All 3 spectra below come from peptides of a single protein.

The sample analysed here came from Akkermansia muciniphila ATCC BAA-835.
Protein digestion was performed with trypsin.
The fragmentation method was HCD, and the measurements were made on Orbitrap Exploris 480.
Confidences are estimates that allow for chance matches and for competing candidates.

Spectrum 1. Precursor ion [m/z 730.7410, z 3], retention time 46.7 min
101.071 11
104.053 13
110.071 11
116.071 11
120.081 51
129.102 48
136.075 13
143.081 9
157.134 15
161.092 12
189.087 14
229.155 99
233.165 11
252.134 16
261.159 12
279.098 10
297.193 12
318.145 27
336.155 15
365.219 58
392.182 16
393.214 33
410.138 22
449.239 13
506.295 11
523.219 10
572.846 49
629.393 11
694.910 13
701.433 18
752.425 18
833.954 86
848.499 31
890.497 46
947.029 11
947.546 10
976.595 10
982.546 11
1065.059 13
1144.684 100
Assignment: EPALIYDMLPAKFTALQLR
ID confidence: very strong
Labelled peaks: Q immonium (101.071), M immonium (104.053), F immonium (120.081), Y immonium (136.075), internal YD (279.098), internal PAK (297.193), internal IYD (392.182), b4-H2O (393.214), internal YDM (410.138), b5-H2O (506.295), internal IYDM (523.219), y10^2 (572.846), y11^2 (629.393), y12^2 (694.910), y6 (701.433), y13^2 (752.425), y14^2 (833.954), y7 (848.499), y15^2 (890.497), y16^2 (947.029), y8 (976.595), y17^2 (982.546), y10 (1144.684)

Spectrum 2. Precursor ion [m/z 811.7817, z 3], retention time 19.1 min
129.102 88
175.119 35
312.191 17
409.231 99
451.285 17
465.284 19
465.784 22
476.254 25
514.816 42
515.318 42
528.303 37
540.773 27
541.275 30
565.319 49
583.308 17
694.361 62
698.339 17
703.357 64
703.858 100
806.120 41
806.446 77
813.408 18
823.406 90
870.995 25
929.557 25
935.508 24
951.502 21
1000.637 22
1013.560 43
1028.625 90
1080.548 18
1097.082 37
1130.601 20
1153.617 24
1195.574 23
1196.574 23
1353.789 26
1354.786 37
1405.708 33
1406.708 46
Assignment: KIASRPYIVPLDEKEEGVPHR
ID confidence: very strong
Labelled peaks: y1 (175.119), y3 (409.231), b8^2 (465.284), y8^2 (476.254), b9^2 (514.816), b9^2 iso1 (515.318), y9^2 (540.773), y9^2 iso1 (541.275), y5 (565.319), internal PLDEK (583.308), y6 (694.361), y12^2 (703.357), y12^2 iso1 (703.858), y7 (823.406), b8 (929.557), y8 (951.502), a9 (1000.637), b9 (1028.625), y9 (1080.548), y10 (1195.574), y10 iso1 (1196.574), b12 (1353.789), b12 iso1 (1354.786), y12 (1405.708), y12 iso1 (1406.708)

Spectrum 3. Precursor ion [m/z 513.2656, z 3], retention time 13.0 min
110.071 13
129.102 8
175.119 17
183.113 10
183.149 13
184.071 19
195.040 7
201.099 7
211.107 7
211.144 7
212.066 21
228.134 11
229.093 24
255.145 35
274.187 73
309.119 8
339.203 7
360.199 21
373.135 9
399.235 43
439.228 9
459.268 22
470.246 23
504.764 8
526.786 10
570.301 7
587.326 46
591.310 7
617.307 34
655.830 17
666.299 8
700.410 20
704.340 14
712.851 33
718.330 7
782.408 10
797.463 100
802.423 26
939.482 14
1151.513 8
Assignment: LNEEIHGKPMDVR
ID confidence: very strong
Labelled peaks: H immonium (110.071), y1 (175.119), b2-NH3 (211.107), b2 (228.134), y2 (274.187), internal NEE (373.135), y8^2 (470.246), y9^2 (526.786), y10^2 (591.310), y5 (617.307), y11^2 (655.830), y12-NH3^2 (704.340), y12^2 (712.851), y7 (802.423), y8 (939.482)
Probably co-isolated: NNPIQVGQR [z=2] - b2 (229.093), y3 (360.199), b4 (439.228), y4 (459.268), y5 (587.326), y6 (700.410), y7 (797.463)

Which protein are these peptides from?
NUDIX hydrolase (Amuc_0278, B2UMR4).

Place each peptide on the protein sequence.
EPALIYDMLPAKFTALQLR (164-182), LNEEIHGKPMDVR (184-196), KIASRPYIVPLDEKEEGVPHR (201-221).

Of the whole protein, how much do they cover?
53 of 240 amino acid residues (22%).